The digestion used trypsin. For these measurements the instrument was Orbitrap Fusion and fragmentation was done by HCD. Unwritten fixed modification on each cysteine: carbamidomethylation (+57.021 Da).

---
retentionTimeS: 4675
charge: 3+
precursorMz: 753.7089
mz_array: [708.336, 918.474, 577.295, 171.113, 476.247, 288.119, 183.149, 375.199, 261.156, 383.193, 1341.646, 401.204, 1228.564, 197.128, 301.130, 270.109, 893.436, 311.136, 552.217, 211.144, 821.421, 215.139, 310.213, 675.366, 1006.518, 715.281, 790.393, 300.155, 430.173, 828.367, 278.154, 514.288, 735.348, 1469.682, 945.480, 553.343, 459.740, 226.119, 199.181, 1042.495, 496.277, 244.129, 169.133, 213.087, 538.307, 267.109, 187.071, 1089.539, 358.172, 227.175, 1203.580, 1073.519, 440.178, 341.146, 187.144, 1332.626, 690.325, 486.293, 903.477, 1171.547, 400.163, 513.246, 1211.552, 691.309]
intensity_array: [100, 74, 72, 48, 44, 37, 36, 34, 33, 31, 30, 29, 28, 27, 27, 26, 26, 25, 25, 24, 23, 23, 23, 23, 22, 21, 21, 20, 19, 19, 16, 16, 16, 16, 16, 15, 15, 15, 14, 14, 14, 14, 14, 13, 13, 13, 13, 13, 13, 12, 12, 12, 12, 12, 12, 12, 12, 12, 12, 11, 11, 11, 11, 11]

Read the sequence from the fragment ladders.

Precursor m/z = 753.7089, charge = 3+, neutral mass = 2258.105 Da.

In the y series, reading runs from the C-terminus and begins at water plus a proton (19.018):
y2 261.156: +242.138 = tentatively E + L/I, or K + N, order unknown
y3 375.199: +114.043 = N
y4 476.247: +101.048 = T
y5 577.295: +101.048 = T
y6 708.336: +131.041 = M
y7 821.421: +113.085 = L/I
y8 918.474: +97.053 = P
y10 1089.539: +171.065 = tentatively G + N, order unknown
y11 1203.580: +114.041 = N
y12 1332.626: +129.046 = E
y13 1469.682: +137.056 = H
Delta mass, final y ion to intact peptide (MH+): 789.43 = a gap that this step does not resolve

Reading from the N-terminal end, the b series starts at a proton (1.007):
b2 171.113: +170.106 = tentatively A + V, or G + L/I, order unknown
b3 300.155: +129.042 = E
b4 401.204: +101.049 = T
b5 514.288: +113.084 = L/I
b 1341.646: +827.358 = a gap that this step does not resolve

From b 514.288, y 1469.682 and the neutral mass: 276.15 = tentatively L/I + Y, order unknown

From these steps alone: (170.106 Da)ETL(276.15 Da)HEN(171.065 Da)PLMTTN(242.138 Da). Read L as L or I.

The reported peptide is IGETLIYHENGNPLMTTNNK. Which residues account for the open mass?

- IG: calculated 170.106, observed 170.106
- IY: calculated 276.147, observed 276.15
- GN: calculated 171.064, observed 171.065
- NK: calculated 242.138, observed 242.138
Its calculated mass is 2258.100 Da, and the precursor gives 2258.105.

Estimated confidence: secure
What each peak is: b(2) at 171.113; PL-CO internal at 183.149; GE internal at 187.071; TL-CO internal at 187.144; TL-H2O internal at 197.128; LI-CO internal at 199.181; PL internal at 211.144; TL internal at 215.139; LI internal at 227.175; y(2)-NH3 at 244.129; y(2) at 261.156; HE internal at 267.109; GET-H2O internal at 270.109; GET internal at 288.119; b(3) at 300.155; YH internal at 301.130; y(3)-NH3 at 358.172; y(3) at 375.199; b(4)-H2O at 383.193; b(4) at 401.204; YHE internal at 430.173; y(8)(2+) at 459.740; y(4) at 476.247; a(5) at 486.293; b(5)-H2O at 496.277; b(5) at 514.288; y(5) at 577.295; y(6)-H2O at 690.325; y(6)-NH3 at 691.309; y(6) at 708.336; y(13)(2+) at 735.348; y(7) at 821.421; y(8) at 918.474; y(19)(2+) at 1073.519; y(10) at 1089.539; y(11) at 1203.580; y(12) at 1332.626; b(12) at 1341.646; y(13) at 1469.682